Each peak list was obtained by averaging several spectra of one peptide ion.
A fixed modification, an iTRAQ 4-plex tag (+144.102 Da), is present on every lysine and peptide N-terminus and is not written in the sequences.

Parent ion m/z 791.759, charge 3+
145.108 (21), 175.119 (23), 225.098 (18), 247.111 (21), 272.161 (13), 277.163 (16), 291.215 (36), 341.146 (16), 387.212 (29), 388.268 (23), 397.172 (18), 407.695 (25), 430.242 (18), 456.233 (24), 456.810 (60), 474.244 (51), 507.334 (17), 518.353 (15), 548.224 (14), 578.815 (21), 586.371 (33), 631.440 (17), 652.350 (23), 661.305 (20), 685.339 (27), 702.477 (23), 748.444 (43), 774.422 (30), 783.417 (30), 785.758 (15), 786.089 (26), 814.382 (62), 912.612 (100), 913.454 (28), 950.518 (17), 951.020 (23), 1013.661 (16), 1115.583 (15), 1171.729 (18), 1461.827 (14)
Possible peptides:
1. NGASPNEVSSDGTTPLAIAKR (prob. 99%)
Mods: only the fixed ones
Calculated mass: 2372.2539 Da
Intensity explained: 62%
Identified fragments:
- y1, 175.12
- y3, 518.35
- y4, 631.44
- y5, 702.48
- y7, 912.61
- y7++, 456.81
- y8, 1013.66
- y8++, 507.33
- y10, 1171.73
- y10++, 586.37
- y17++, 950.52
- b3, 387.21
- b4, 474.24
- b6, 685.34
- b7, 814.38
- b8, 913.45
- b4-H2O, 456.23
- prec-H2O+++, 785.76
- prec-NH3+++, 786.09
- int. PNE, 341.15
- cleaved tag, 145.11
- y17++ 13C, 951.02

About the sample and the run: organism=Plasmodium falciparum. The peptide ions were fragmented by HCD.